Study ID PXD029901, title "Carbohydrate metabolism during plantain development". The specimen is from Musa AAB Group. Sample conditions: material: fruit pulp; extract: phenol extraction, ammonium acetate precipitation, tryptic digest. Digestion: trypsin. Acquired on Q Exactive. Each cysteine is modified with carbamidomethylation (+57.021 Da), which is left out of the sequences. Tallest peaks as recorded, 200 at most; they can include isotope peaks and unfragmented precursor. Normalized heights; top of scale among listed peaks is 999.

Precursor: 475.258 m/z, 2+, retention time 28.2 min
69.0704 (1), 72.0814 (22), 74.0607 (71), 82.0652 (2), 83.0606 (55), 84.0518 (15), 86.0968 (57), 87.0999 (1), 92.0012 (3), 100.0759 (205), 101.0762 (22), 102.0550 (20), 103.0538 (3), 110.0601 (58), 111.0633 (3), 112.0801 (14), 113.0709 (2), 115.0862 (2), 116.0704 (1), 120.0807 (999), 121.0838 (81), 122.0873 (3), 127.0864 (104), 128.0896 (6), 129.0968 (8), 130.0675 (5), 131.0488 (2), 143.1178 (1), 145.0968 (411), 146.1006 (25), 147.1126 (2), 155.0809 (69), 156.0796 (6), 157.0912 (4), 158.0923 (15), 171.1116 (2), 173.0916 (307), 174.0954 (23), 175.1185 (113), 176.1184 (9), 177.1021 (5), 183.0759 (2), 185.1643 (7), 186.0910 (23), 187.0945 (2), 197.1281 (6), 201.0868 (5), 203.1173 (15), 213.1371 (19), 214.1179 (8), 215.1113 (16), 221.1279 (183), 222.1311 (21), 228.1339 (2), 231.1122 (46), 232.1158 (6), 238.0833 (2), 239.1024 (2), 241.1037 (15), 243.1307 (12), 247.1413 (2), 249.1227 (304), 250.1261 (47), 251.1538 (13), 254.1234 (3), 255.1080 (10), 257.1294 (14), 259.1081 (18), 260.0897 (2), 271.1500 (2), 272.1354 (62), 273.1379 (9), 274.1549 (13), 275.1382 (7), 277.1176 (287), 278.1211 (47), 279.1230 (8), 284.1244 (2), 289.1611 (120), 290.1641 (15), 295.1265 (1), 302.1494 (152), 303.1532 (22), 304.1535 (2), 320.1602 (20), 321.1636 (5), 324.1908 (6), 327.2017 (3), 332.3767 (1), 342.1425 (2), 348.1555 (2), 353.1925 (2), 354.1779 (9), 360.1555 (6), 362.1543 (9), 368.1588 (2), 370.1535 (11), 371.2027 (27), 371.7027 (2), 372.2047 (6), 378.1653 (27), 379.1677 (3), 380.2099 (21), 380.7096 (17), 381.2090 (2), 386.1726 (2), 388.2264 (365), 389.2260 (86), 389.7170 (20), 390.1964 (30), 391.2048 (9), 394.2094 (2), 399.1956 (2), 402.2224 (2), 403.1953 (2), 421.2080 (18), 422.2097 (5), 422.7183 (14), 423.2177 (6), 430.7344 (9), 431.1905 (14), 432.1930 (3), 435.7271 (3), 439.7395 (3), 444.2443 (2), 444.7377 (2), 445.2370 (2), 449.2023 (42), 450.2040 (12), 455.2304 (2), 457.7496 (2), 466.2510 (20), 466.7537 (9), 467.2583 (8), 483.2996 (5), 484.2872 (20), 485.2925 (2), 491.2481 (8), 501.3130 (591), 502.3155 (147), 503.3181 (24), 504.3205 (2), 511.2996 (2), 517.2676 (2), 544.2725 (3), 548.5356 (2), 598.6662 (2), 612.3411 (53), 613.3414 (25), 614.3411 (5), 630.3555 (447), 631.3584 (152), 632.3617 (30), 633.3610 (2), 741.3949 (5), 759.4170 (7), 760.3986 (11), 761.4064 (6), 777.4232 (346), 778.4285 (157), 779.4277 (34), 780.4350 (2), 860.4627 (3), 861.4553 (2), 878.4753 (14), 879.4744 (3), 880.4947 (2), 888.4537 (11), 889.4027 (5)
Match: ATFEIVNR
P(correct): 99%
Modified residues: none; Chemical formula: C42H68N12O13; Bond coverage: 7 of 7; Observed mass: 948.501 Da; Residues the ladder does not order: none
Identified fragments: 72.08 immonium V; 74.06 immonium T; 86.10 immonium L/I; 87.10 immonium L/I M+1; 102.06 immonium E; 120.08 immonium F; 121.08 immonium F M+1; 122.09 immonium F M+2; 145.10 a(2); 146.10 a(2) M+1; 155.08 b(2)-H2O; 158.09 y(1)-NH3; 173.09 b(2); 174.10 b(2) M+1; 175.12 y(1); 214.12 int. VN; 221.13 int. TF-CO; 222.13 int. TF-CO M+1; 231.11 int. TF-H2O; 232.12 int. TF-H2O M+1; 249.12 int. TF; 250.13 int. TF M+1; 259.11 int. FE-H2O; 271.15 y(2)-H2O; 272.14 y(2)-NH3; 273.14 y(2)-NH3 M+1; 277.12 int. FE; 278.12 int. FE M+1; 279.12 int. FE M+2; 289.16 y(2); 290.16 y(2) M+1; 302.15 b(3)-H2O; 303.15 b(3)-H2O M+1; 304.15 b(3)-H2O M+2; 320.16 b(3); 321.16 b(3) M+1; 327.20 int. IVN; 360.16 int. TFE-H2O; 371.20 y(3)-NH3; 372.20 y(3)-NH3 M+1; 378.17 int. TFE; 379.17 int. TFE M+1; 380.21 y(6)-H2O^2; 380.71 y(6)-H2O^2 M+1; 381.21 y(6)-H2O^2 M+2; 388.23 y(3); 389.23 y(3) M+1; 421.21 a(4); 422.21 a(4) M+1; 430.73 y(7)-H2O^2; 431.19 b(4)-H2O; 432.19 b(4)-H2O M+1; 439.74 y(7)^2; 449.20 b(4); 450.20 b(4) M+1; 466.25 prec-H2O^2; 466.75 prec-H2O^2 M+1; 467.26 prec-H2O^2 M+2; 483.30 y(4)-H2O; 484.29 y(4)-NH3; 485.29 y(4)-NH3 M+1; 491.25 int. TFEI; 501.31 y(4); 502.32 y(4) M+1; 503.32 y(4) M+2; 504.32 y(4) M+3; 544.27 b(5)-H2O; 612.34 y(5)-H2O; 613.34 y(5)-H2O M+1; 614.34 y(5)-H2O M+2; 630.36 y(5); 631.36 y(5) M+1; 632.36 y(5) M+2; 633.36 y(5) M+3; 759.42 y(6)-H2O; 760.40 y(6)-NH3; 761.41 y(6)-NH3 M+1; 777.42 y(6); 778.43 y(6) M+1; 779.43 y(6) M+2; 780.44 y(6) M+3; 860.46 y(7)-H2O; 878.48 y(7); 879.47 y(7) M+1